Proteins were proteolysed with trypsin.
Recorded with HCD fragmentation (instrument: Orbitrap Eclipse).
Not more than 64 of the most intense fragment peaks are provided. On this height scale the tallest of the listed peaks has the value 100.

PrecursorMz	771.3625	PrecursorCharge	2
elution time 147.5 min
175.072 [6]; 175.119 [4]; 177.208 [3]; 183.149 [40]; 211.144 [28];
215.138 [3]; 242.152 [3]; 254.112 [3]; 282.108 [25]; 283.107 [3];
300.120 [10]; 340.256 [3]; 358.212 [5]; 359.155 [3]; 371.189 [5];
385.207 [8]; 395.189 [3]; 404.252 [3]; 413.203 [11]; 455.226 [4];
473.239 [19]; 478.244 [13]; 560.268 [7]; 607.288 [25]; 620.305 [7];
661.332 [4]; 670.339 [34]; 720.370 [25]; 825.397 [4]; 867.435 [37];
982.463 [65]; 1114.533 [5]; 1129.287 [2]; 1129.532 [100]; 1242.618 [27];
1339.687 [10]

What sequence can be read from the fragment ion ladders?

In neutral form, the 2+ precursor at m/z 771.3625 has a mass of 1540.710 Da.

With water plus a proton (19.018) as the starting point, the y ladder from the C-terminus reads:
y1 175.119: +156.101 = R
y ion 478.244: +303.125 = tentatively M(+15.99) + R, order unknown
y ion 607.288: +129.044 = E
y ion 720.370: +113.082 = L/I
y ion 867.435: +147.065 = F
y ion 982.463: +115.028 = D
y ion 1129.532: +147.069 = F
y ion 1242.618: +113.086 = L/I
y ion 1339.687: +97.069 = P
Step from the last y ion to MH+: 202.03 = a gap, left open

b-ion ladder, read starting at the N-terminus, from a single proton (1.007):
b ion 300.120: +299.113 = a gap, left open
b ion 413.203: +113.083 = L/I
b ion 560.268: +147.065 = F

Putting the steps together: (202.03 Da)PLFDFLE(303.125 Da)R. This is not a full sequence. Read L as L or I.

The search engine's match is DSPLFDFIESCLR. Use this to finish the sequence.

202.03 Da is DS, whose residues add up to 202.059.
303.125 Da is SCL, whose residues add up to 303.125.
Its calculated mass is 1540.723 Da, and the precursor gives 1540.710.

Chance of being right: 0.99
Assignments: 1129.53 [y9+], 982.46 [y8+], 183.15 [PL-CO internal], 867.44 [y7+], 670.34 [y11++], 211.14 [PL internal], 1242.62 [y10+], 720.37 [y6+], 282.11 [b3-H2O+], 607.29 [y5+], 473.24 [PLFD internal], 478.24 [y4+], 413.20 [b4+], 300.12 [b3+], 1339.69 [y11+], 385.21 [a4+], 560.27 [b5+], 620.31 [PLFDF internal], 175.07 [a2+], 358.21 [PLF internal], 175.12 [y1+], 661.33 [y11-H2O++], 395.19 [b4-H2O+]